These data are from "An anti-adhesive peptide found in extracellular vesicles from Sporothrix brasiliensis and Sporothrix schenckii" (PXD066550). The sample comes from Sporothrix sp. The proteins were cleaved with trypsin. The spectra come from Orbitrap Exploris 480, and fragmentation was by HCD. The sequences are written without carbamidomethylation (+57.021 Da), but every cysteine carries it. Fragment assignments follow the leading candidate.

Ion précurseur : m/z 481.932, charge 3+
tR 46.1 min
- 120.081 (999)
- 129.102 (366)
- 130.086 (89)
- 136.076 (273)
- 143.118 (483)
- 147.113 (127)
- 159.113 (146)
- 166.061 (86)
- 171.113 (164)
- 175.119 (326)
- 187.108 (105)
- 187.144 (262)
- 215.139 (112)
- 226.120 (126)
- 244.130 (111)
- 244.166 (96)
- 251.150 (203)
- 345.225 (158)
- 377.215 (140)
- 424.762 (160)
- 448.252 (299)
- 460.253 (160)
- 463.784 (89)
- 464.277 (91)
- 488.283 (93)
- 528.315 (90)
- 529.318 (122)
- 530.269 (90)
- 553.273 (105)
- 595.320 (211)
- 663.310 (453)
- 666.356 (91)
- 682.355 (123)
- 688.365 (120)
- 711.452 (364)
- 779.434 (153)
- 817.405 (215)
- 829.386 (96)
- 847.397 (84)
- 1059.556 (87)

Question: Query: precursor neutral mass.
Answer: 1442.774 Da, the result of (m/z minus 1.00728) times 3.

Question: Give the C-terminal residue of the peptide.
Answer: It is arginine (R).

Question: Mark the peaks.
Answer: y1 +R 175.119, y3 +VA 345.225, y4 +D 460.253, y6 +EV 688.365, y7 +E 817.405, y9 +NK 1059.556, y9++ 530.269, b2 +GL 171.113, a2 143.118, a3 244.166

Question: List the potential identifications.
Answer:
1. GLTINKEEVDVAR (prob. 99%)

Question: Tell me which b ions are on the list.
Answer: b2.

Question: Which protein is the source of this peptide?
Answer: Alanine--tRNA ligase (ALA1, A0ABP0ANR3, Sporothrix eucalyptigena), residues 438 to 450.

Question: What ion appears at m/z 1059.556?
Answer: Ion y9 is the peak at m/z 1059.556: the last 9 residues (NKEEVDVAR), charge 1+.

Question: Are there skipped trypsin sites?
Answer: 1 altogether: after K6.